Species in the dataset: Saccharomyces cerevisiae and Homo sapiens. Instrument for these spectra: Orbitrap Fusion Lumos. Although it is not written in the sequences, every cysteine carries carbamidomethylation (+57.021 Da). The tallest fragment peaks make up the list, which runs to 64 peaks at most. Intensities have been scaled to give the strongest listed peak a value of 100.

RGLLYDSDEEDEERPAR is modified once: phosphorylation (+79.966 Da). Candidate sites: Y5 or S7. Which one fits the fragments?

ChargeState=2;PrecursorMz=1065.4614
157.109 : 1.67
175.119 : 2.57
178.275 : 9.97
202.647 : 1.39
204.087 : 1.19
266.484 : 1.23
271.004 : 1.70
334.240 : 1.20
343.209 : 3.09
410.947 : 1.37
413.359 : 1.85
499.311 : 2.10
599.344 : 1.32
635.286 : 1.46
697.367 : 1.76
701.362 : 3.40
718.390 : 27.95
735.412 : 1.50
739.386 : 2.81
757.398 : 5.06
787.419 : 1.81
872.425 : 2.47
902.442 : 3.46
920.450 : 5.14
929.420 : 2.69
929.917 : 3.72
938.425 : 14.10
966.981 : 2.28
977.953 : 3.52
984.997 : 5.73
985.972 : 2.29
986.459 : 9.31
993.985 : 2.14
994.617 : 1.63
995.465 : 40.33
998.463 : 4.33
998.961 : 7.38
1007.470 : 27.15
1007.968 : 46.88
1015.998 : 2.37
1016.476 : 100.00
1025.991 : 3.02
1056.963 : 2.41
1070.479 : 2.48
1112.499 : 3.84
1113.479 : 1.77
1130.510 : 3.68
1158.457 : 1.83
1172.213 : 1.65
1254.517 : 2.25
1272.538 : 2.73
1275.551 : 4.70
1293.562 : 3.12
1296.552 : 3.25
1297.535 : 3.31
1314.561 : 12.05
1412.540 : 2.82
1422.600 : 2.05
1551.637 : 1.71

site: S7 | peptide: RGLLYDS(+79.97)DEEDEERPAR. Modification at S7 explains b6 at 718.390 and y11 at 1412.540; modification at Y5 does not.

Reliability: confident, 99%
Annotated peaks: 157.109 (y1-H2O), 175.119 (y1), 343.209 (y3), 499.311 (y4), 701.362 (b6-NH3), 718.390 (b6), 739.386 (y6-H2O), 757.398 (y6), 787.419 (b7-H3PO4), 872.425 (y7), 902.442 (b8-H3PO4), 929.420 (b16-H3PO4(2+)), 929.917 (b16-H3PO4(2+) 13C), 938.425 (y16-H3PO4(2+)), 1016.476 (p-H3PO4(2+)), 1112.499 (y9-H2O), 1113.479 (y9-NH3), 1130.510 (y9), 1275.551 (b11-H3PO4), 1314.561 (y11-H3PO4), 1412.540 (y11)